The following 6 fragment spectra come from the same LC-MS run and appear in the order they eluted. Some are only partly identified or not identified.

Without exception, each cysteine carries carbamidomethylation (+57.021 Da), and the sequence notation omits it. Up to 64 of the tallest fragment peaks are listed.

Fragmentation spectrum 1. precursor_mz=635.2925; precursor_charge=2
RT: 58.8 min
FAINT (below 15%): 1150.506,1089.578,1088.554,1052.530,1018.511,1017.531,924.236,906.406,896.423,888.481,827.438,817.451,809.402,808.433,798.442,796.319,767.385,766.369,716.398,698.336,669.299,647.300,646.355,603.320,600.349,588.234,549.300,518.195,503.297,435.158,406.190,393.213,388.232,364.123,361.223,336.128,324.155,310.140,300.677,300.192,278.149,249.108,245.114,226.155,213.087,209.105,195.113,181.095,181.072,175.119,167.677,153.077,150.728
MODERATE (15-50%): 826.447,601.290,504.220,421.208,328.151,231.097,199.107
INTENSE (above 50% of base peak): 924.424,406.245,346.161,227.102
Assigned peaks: -
Likeliest peptide: no confident match

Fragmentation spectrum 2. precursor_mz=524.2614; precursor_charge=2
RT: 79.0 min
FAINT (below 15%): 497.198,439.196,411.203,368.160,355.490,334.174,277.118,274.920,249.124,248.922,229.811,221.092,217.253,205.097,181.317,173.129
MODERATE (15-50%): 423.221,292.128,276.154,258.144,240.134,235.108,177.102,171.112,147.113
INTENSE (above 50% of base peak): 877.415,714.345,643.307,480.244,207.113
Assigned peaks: -
Likeliest peptide: unassigned

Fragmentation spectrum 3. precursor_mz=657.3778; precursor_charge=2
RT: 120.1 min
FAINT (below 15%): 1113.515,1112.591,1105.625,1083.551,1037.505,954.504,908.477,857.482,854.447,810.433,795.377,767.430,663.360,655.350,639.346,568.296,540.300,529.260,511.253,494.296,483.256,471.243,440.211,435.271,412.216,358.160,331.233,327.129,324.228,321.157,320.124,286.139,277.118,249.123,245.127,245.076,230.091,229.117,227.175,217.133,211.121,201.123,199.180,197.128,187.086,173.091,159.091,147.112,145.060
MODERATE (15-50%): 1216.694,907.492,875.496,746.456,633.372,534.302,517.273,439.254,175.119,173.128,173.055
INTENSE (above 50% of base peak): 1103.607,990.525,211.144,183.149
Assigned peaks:
183.149	a2
1103.607	y9
211.144	b2
990.525	y8
534.302	y4
875.496	y7
633.372	y5
746.456	y6
175.119	y1
1216.694	y10
439.254	b4
517.273	y4-NH3
199.180	int. LL-CO
201.123	int. LD-CO
358.160	int. LDE
568.296	b5
324.228	b3
197.128	int. VP
227.175	int. LL
229.117	int. LD
540.300	a5
857.482	y7-H2O
321.157	y2-NH3
245.076	int. DE
471.243	int. LLDE
Likeliest peptide: PLLDEIVPVYR - high, 90%

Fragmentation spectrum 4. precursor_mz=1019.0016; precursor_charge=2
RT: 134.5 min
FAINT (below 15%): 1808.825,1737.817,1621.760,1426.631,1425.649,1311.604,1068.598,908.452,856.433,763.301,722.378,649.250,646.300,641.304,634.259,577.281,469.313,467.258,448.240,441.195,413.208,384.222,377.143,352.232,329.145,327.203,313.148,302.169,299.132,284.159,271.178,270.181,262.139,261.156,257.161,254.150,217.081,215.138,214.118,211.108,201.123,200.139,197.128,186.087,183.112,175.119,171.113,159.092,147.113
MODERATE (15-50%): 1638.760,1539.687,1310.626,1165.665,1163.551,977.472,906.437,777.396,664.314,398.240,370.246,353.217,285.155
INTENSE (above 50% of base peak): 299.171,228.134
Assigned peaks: -
Likeliest peptide: not identified

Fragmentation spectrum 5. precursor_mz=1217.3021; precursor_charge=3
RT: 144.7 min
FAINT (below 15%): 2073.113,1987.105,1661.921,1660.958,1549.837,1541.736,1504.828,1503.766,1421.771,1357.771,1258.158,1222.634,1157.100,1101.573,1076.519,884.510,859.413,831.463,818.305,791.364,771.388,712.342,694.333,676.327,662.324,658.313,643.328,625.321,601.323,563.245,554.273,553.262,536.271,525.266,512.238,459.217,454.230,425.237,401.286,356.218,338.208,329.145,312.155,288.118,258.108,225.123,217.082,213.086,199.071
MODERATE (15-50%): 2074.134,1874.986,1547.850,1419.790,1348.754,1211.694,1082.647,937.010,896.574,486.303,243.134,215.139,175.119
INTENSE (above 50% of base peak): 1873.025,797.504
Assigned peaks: -
Likeliest peptide: unidentified

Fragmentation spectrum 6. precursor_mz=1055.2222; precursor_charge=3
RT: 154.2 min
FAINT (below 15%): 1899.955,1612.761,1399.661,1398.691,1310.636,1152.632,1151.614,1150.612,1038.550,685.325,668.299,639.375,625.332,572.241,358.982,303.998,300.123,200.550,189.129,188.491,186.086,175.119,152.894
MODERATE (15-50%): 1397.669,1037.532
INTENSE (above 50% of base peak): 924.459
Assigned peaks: -
Likeliest peptide: no reliable match

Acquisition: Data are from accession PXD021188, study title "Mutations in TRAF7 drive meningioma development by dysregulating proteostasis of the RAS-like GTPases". The sample was sourced from Homo sapiens. The study asks how loss of the E3 ubiquitin ligase TRAF7, mutated in meningioma, rewires the proteome of primary meningeal cells. These shotgun proteome runs likely compare TRAF7 knockdown (shTRAF7) with GFP control knockdown (shGFP), in triplicate. Sample conditions: material: primary meningeal cells; extract: tryptic digest, total proteome. Digestion: trypsin. Note that the instrument was Q Exactive HF.